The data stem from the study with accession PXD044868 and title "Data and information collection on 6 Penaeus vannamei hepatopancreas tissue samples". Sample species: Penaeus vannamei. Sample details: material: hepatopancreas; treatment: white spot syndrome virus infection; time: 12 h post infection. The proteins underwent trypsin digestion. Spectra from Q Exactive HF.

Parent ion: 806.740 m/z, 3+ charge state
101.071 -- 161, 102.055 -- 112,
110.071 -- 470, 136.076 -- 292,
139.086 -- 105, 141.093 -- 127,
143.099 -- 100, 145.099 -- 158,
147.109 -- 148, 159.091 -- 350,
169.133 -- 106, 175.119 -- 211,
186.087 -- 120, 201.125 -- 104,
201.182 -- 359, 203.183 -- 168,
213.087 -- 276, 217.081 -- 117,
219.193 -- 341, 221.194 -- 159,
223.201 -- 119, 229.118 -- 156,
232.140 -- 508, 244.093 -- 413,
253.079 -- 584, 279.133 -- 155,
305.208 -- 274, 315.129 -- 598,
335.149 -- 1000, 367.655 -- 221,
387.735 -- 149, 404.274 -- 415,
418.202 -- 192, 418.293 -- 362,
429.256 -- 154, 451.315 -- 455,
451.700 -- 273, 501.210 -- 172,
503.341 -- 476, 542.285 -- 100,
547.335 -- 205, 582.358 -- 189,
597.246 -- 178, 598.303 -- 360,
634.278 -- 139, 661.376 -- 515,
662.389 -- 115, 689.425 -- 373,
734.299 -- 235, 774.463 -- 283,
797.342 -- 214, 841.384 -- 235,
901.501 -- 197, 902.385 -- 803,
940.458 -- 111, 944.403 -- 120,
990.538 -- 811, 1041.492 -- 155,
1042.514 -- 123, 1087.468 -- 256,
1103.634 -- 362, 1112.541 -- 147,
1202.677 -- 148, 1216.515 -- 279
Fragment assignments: 175.12 y1 +R, 335.15 y2 +C[Carbamidomethyl], 597.25 y4 +FD, 734.30 y5 +H, 367.66 y5²⁺, 902.39 y7 +PA, 451.70 y7²⁺, 1087.47 y9 +GQ, 1216.52 y10 +E, 418.29 b1 +[iTRAQ8plex]-L, 547.34 b2 +E, 661.38 b3 +N, 774.46 b4 +I, 990.54 b6 +TD, 1103.63 b7 +L, 1202.68 b8 +V, 1042.51 b16²⁺, 217.08 y3-NH3²⁺, 315.13 int EGQ, 101.07 imm(Q), 102.06 imm(E), 110.07 imm(H)
Top candidate: [iTRAQ8plex]-LENITDLVEGQPAHFDC[Carbamidomethyl]R
P(correct): 99%
Alternatives: none close
Modified residues: an iTRAQ 8-plex tag on the N-terminus and carbamidomethylation on C17 | Molecular formula: C97[13C]7H164N29[15N]O34S | Monoisotopic mass: 2417.1952 Da | Matched intensity: 45% | Cleavages seen: 13 of 17 | Neutral mass: 2417.198 Da | Order not fixed by the main ion series: T5-D6, G10-Q11, P12-A13, F15-D16